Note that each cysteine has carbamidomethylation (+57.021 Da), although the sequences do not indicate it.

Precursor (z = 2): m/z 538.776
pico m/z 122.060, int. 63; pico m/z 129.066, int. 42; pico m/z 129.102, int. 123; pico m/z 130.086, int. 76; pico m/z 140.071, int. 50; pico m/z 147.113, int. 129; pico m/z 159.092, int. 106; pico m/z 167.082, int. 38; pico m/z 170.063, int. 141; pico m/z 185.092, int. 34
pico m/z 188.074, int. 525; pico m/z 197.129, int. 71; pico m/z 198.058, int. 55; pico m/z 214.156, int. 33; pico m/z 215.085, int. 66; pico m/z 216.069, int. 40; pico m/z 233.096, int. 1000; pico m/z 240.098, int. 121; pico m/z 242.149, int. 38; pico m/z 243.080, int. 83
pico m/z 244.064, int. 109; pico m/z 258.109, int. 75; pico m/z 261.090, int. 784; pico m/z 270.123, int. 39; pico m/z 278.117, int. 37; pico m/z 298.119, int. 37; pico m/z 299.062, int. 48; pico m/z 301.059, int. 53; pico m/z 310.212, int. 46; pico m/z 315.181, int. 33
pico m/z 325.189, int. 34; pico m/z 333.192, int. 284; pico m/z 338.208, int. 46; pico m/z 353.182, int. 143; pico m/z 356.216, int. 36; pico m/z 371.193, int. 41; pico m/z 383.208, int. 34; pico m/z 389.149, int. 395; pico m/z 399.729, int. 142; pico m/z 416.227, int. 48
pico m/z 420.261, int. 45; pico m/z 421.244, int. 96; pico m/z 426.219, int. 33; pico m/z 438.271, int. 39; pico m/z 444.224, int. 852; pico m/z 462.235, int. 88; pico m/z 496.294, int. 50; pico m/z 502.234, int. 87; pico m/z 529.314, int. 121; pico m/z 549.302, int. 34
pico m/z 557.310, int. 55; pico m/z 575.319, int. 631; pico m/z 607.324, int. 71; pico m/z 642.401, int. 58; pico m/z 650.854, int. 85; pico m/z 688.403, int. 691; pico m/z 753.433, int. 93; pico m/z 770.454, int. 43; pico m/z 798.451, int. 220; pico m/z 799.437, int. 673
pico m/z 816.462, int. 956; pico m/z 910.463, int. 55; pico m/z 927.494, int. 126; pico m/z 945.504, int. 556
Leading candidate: MQ[Deamidated]QLLEWK [99%]
PTMs: deamidation on Q2
Molecular formula: C49H77N11O14S
Calculated mass: 1075.5372 Da
Cleavages seen: 7 of 7
Observed mass: 1075.537 Da
Residues the ladder does not order: none
Peak labels: y1-H2O (129.102), y1-NH3 (130.086), y1 (147.113), imm W (159.092), int(QL-CO) (214.156), a2 (233.096), int(QL) (242.149), b2-H2O (243.080), b2-NH3 (244.064), int(Q[Deamidated]Q) (258.109), b2 (261.090), y2-H2O (315.181), y2 (333.192), int(LLE-H2O) (338.208), int(LLE) (356.216), int(Q[Deamidated]QL) (371.193), b3 (389.149), y6-H2O(2+) (399.729), y3-H2O (444.224), y3 (462.235), b4 (502.234), y4-H2O (557.310), y4 (575.319), y5 (688.403), y6-H2O (798.451), y6-NH3 (799.437), y6 (816.462), y7-H2O (927.494), y7 (945.504)

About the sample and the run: The specimen is from Homo sapiens. Dissociation method: HCD.